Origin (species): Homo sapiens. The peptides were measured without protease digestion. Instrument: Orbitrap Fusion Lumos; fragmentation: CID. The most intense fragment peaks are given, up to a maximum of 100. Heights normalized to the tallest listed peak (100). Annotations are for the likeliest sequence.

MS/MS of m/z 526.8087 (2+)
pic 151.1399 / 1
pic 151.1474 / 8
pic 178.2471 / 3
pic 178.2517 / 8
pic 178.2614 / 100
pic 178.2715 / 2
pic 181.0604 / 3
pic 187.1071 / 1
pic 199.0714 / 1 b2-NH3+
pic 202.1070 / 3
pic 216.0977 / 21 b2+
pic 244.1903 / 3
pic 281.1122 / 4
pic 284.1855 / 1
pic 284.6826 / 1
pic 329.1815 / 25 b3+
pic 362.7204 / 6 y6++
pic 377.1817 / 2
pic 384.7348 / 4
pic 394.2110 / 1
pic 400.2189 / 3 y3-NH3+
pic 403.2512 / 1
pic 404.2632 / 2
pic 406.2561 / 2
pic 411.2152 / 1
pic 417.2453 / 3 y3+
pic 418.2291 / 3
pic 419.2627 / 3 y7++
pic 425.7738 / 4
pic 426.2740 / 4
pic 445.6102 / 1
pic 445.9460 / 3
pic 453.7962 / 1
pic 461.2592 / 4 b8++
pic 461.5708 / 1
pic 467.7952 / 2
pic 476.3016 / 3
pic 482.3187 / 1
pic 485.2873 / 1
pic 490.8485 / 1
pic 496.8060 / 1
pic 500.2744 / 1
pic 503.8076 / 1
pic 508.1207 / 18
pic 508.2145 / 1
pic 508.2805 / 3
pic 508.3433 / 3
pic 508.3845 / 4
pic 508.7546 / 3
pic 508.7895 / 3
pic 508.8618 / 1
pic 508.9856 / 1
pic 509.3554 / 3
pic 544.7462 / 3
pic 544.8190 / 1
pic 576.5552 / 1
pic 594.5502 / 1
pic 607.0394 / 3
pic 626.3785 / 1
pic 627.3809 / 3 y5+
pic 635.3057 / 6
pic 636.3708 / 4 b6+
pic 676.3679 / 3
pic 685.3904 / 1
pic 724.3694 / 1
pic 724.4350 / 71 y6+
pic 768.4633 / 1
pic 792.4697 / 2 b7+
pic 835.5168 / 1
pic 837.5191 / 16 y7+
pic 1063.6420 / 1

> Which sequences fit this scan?
SQLPPLREI (0.99)

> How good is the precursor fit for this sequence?
Theoretical m/z 526.8086; mass error +0.2 ppm.

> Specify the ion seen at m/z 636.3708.
m/z 636.3708 is due to b6+, that is, the first 6 residues (SQLPPL), charge 1+.